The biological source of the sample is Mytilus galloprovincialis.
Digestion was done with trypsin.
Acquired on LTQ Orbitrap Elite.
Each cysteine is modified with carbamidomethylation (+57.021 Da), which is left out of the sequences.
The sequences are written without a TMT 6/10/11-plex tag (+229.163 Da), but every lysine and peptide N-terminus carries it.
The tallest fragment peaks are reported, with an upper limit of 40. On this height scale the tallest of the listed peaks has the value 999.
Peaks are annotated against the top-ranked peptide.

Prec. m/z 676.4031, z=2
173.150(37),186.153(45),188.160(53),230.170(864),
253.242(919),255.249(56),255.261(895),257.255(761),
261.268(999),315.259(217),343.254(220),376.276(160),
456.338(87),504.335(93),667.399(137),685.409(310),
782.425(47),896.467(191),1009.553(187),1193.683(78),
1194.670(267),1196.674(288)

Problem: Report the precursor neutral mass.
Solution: The calculation (m/z − 1.00728) × 2 returns 1350.792 Da.

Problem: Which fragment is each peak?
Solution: 230.17 [intact tag], 315.26 [a1+], 343.25 [b1+], 376.28 [y1+], 456.34 [b2+], 504.34 [y2+], 667.40 [y3+], 685.41 [b4+], 782.43 [y4+], 896.47 [y5+], 1009.55 [y6+]

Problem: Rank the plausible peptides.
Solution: IINDYQK - 98%

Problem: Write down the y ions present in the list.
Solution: y1, y2, y3, y4, y5 and y6.

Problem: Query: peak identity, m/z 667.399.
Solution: That peak, m/z 667.399, is y3+: the last 3 residues (YQK), charge 1+.

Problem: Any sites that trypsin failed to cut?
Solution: Missed sites: 0.

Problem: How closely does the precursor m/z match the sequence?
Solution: Theoretical m/z 676.4029; mass error +0.3 ppm.